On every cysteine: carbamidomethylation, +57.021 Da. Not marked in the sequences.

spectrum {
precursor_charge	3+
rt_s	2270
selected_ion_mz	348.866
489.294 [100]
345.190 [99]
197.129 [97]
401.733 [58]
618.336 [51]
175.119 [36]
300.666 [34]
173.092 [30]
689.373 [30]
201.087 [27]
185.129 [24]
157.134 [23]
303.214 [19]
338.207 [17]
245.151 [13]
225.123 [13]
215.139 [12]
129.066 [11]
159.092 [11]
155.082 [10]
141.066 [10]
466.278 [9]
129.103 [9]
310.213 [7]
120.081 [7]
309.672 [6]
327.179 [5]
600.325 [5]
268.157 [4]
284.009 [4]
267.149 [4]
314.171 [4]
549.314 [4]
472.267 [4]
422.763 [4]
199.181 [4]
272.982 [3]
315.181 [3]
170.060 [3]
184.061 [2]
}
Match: ELLAEWKR [99%]
PTMs: none; Chemical formula: C48H77N13O13; Theoretical neutral mass: 1043.5764 Da; Share of listed intensity explained: 76%; Residues the ladder does not order: E1-L2
Fragment annotation: 157.134 internal-LA-CO | 159.092 imm(W) | 173.092 internal-AE-CO | 175.119 y1+ | 185.129 internal-LA | 201.087 internal-AE | 215.139 a2+ | 225.123 b2-H2O+ | 245.151 y3++ | 268.157 y6+++ | 300.666 y4-H2O++ | 303.214 y2+ | 309.672 y4++ | 314.171 internal-LAE | 315.181 internal-WK | 338.207 b3-H2O+ | 345.190 y5++ | 401.733 y6++ | 472.267 y3-NH3+ | 489.294 y3+ | 600.325 y4-H2O+ | 618.336 y4+ | 689.373 y5+

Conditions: Organism(s): Homo sapiens. The proteins had been digested by trypsin. These are HCD spectra.